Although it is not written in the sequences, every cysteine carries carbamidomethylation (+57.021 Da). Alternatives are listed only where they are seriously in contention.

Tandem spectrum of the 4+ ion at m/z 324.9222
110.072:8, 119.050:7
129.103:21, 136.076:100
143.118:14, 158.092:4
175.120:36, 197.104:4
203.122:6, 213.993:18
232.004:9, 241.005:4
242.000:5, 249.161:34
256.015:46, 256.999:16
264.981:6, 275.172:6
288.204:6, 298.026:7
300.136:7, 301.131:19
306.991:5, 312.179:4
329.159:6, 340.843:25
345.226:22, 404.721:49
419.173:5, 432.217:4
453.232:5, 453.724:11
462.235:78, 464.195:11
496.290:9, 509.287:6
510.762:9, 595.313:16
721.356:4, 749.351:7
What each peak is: y1 +R = 175.120, y2 +H = 312.179, y4 +PW = 595.313, y6^2+ +GR = 404.721, y7^2+ +N(+0.98) = 462.235, y8^2+ +P = 510.762, y8^3+ = 340.843, y1-NH3 = 158.092, y7-NH3^2+ = 453.724, a2 = 249.161, int(N(+0.98)GR) = 329.159, imm. H = 110.072, imm. Y = 136.076
Matches:
#1 YIPN(+0.98)GRPWHR - firm, 99%
Modified residues: deamidation on N4 | Bonds covered: 6 of 9 | Species: Homo sapiens | Precursor neutral mass: 1295.660 Da | Order not fixed by the main ion series: Y1-I2, G5-R6, P7-W8

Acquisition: The biological source of the sample is Homo sapiens. Enzyme used for proteolysis: trypsin. Tandem mass spectra were obtained by HCD.